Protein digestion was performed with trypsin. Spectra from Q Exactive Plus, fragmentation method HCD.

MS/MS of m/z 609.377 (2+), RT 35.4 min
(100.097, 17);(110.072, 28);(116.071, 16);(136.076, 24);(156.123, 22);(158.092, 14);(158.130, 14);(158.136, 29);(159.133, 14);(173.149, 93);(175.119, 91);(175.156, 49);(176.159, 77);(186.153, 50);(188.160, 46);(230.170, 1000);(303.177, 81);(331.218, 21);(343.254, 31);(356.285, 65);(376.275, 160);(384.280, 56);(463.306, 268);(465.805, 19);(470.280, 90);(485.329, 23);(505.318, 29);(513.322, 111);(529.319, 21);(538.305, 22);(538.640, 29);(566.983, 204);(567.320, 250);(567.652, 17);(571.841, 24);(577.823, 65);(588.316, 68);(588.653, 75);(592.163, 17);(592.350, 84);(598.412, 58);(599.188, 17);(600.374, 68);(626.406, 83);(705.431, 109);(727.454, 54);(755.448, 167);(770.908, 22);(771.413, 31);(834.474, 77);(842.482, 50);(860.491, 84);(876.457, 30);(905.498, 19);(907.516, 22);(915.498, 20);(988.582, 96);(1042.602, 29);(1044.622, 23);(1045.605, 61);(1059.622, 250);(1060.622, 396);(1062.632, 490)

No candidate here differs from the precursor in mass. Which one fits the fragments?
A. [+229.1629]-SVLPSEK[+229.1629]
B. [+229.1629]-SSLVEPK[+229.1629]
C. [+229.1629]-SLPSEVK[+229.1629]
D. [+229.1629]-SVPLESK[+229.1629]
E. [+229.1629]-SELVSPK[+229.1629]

The answer is D. Matched b and y ion counts: 5 for A, 2 for B, 2 for C, 8 for D and 2 for E.

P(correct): 0.85
Ions assigned:
376.275	y1 +K[+229.1629]
463.306	y2 +S
592.350	y3 +E
705.431	y4 +L
513.322	b3 +[+229.1629]-SVP
626.406	b4 +L
755.448	b5 +E
842.482	b6 +S
485.329	a3
598.412	a4
727.454	a5
600.374	precursor-18(2+)
230.170	intact tag